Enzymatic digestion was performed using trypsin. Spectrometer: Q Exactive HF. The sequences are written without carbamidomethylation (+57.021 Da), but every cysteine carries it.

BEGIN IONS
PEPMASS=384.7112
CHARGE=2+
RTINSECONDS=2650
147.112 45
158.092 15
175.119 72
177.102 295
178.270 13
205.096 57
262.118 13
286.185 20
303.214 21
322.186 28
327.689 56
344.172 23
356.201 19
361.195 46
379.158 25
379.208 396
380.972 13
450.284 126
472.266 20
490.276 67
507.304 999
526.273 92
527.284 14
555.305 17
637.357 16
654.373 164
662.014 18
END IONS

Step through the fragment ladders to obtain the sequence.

Precursor (2+) at m/z 384.7112: neutral mass 767.408 Da.

The y ladder begins at 19.018 (water plus a proton) and is read from the C-terminus:
y1 147.112: +128.094 = K
y2 303.214: +156.102 = R
y3 450.284: +147.070 = F
y4 507.304: +57.020 = G
y5 654.373: +147.069 = F
MH+ minus the last y ion: 114.04 = possibly N, or G + G

So far the sequence reads (114.04 Da)FGFRK, with masses in place of the unread parts.

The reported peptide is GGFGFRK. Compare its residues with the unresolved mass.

GG weighs 114.043, for the gap of 114.04.
The whole peptide comes to 767.408 Da, against 767.408 measured.

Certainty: 99%
Peak labels:
- y1, 147.112
- GF-CO internal, 177.102
- GF internal, 205.096
- b3, 262.118
- y2-NH3, 286.185
- y2, 303.214
- y5++, 327.689
- y6++, 356.201
- GFR internal, 361.195
- y3, 450.284
- y4-NH3, 490.276
- y4, 507.304
- y5, 654.373